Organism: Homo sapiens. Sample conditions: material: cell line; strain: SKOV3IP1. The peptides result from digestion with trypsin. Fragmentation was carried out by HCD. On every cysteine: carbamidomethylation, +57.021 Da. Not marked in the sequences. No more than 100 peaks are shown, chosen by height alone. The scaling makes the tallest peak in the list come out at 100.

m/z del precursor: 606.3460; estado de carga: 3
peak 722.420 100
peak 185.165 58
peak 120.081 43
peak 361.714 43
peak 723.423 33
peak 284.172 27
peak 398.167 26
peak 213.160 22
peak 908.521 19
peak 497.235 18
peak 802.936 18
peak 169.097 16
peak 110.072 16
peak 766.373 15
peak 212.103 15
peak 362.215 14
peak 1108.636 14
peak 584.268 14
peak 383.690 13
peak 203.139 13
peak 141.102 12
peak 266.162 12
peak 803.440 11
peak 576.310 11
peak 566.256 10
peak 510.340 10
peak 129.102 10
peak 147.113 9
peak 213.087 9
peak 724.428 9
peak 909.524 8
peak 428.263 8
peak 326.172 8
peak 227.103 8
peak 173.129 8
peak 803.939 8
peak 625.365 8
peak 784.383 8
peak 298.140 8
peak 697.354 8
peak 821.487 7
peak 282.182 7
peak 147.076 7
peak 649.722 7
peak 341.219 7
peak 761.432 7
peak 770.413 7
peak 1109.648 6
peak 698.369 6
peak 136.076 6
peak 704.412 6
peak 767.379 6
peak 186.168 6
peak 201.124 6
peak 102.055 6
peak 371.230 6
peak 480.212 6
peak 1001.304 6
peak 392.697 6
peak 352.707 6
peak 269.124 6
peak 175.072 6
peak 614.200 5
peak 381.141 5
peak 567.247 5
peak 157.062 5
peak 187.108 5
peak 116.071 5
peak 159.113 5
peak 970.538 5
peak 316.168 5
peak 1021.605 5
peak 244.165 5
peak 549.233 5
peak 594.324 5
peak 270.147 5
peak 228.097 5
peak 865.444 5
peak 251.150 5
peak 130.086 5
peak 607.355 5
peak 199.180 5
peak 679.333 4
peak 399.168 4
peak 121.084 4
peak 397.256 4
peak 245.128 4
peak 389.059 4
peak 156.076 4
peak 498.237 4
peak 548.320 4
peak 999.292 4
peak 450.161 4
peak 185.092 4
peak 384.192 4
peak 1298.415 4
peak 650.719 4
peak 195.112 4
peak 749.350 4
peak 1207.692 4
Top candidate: VLPNGEVSLSVPDLIHK [confident]
Precursor error: +3.7 ppm; Protein: Uncharacterized protein C1orf226 (C1orf226, A1L170); Taxon: Homo sapiens; Residues whose order the peaks leave open: V1-L2, P3-V7
Identified fragments:
y(6): 722.42
a(2): 185.17
y(6)²⁺: 361.71
y(6) isotope: 723.42
y(2): 284.17
int. PNGE: 398.17
b(2): 213.16
y(8): 908.52
int. PNGEV: 497.24
y(15)²⁺: 802.94
int. VS-H2O: 169.10
imm. H: 110.07
int. PN: 212.10
y(6)²⁺ isotope: 362.22
y(10): 1108.64
int. PNGEVS: 584.27
y(2)-H2O: 266.16
y(15)²⁺ isotope: 803.44
int. PDLIH: 576.31
y(4): 510.34
y(1)-H2O: 129.10
y(1): 147.11
int. PD: 213.09
y(6) 2nd isotope: 724.43
y(8) isotope: 909.52
int. PDL: 326.17
int. SL-CO: 173.13
y(15)²⁺ 2nd isotope: 803.94
y(5): 625.37
y(7): 821.49
y(10) isotope: 1109.65
y(6)-H2O: 704.41
a(2) isotope: 186.17
int. SL: 201.12
imm. E: 102.06
y(6)-H2O²⁺: 352.71
int. PNG: 269.12
int. VS: 187.11
int. VS-CO: 159.11
y(9): 1021.61
int. IH: 251.15
y(1)-NH3: 130.09
int. PNGE isotope: 399.17
y(3): 397.26
int. PNGEV isotope: 498.24
int. PD-CO: 185.09